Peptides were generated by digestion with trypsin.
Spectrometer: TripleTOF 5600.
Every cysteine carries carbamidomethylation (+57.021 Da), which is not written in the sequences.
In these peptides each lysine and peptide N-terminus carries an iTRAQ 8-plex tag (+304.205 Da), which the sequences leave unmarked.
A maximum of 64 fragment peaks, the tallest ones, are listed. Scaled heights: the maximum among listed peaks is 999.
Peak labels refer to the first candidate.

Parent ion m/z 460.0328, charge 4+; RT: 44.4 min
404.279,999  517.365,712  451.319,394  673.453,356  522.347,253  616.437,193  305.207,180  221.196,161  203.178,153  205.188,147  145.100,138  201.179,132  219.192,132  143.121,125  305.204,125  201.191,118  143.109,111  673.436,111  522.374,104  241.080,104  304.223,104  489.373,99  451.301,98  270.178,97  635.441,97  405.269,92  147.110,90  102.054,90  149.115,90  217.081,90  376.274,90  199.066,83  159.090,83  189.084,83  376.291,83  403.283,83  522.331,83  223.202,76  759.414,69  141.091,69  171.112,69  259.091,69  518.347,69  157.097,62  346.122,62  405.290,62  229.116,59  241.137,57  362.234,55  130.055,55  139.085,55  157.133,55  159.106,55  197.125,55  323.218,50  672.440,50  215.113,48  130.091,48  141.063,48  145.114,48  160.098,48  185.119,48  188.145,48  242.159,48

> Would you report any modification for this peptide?
No, there is none to report.

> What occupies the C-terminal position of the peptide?
Lysine (K)

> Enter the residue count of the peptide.
The peptide has 12 residues.

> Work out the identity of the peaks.
451.319  y1 +K
522.347  y2 +A
635.441  y3 +L
404.279  b1 +V
517.365  b2 +L
616.437  b3 +V
673.453  b4 +G
376.291  a1
489.373  a2
157.097  internal VG
171.112  internal GL
217.081  internal SE
241.080  internal EE-18
259.091  internal EE
270.178  internal LVG
346.122  internal SEE
102.054  immonium E

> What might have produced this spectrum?
- VLVGLASEELAK	0.99

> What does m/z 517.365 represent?
At m/z 517.365 the ion is b2, which denotes the first 2 residues (VL), charge 1+.

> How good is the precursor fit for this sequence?
With a calculated m/z of 460.0368, the error comes to -8.7 ppm.